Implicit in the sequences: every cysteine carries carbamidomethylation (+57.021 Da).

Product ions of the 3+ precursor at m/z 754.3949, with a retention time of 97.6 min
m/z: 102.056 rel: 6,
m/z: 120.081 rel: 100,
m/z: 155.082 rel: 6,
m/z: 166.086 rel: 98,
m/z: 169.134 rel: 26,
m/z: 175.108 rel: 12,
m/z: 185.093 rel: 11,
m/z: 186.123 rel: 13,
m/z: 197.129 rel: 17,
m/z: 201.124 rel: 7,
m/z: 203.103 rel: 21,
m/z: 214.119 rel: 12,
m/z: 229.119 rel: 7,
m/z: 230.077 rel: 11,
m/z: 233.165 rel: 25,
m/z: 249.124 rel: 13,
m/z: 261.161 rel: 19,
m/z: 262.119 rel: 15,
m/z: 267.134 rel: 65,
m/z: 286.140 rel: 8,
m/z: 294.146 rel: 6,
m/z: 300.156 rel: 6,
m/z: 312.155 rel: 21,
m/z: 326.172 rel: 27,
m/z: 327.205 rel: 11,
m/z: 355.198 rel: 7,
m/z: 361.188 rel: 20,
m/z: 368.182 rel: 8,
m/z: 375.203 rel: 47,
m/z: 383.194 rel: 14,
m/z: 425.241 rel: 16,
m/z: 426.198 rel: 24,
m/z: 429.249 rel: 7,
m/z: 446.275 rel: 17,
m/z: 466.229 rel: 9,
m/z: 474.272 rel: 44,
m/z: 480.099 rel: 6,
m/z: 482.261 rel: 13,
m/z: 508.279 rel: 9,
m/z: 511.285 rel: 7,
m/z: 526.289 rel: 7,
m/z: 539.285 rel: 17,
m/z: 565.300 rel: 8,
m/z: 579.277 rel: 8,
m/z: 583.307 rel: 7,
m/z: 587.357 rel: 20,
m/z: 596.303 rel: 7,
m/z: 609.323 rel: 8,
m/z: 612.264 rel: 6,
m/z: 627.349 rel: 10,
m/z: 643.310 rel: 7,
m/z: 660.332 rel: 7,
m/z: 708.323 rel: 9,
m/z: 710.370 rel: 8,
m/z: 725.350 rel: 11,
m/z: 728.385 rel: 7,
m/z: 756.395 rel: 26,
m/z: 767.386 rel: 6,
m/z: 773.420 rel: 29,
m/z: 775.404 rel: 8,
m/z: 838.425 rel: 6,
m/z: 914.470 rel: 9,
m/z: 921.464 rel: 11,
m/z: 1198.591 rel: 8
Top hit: IFNVLGEPVDNLGPVEVTTTF, probability 0.90
PTMs: none
Calculated monoisotopic mass: 2260.1627 Da
Mass error: +0.1 ppm
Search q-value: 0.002
Taxon: Marchantia polymorpha
Residues the ladder does not order: I1-F2, G6-E7, P8-T18
Fragment annotation: {"immonium F": 120.081, "y1": 166.086, "y2": 267.134, "b3": 375.203, "b4": 474.272, "b7": 773.420, "int EPV": 326.172, "b7-NH3": 756.395, "int PV-CO": 169.134, "a2": 233.165, "int PVDN": 426.198, "int PVD": 312.155, "int TT": 203.103, "b5": 587.357, "int FNV": 361.188, "b2": 261.161, "a4": 446.275, "int PV": 197.129, "int PVDNL": 539.285, "int PVEV": 425.241, "int FN": 262.119, "int GEPV": 383.194, "y2-H2O": 249.124, "int NV-CO": 186.123, "int NV": 214.119, "int TT-CO": 175.108, "int NVL": 327.205, "int TT-H2O": 185.093, "int DN": 230.077, "b6-NH3": 627.349, "y3": 368.182, "int VT": 201.124, "int VE": 229.119, "int PVDNLG": 596.303, "int PVEVT": 526.289, "immonium E": 102.056, "int GP": 155.082, "int LGE": 300.156}

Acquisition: Sample species: Marchantia polymorpha. Enzyme used for proteolysis: trypsin. Acquisition: HCD on Q Exactive.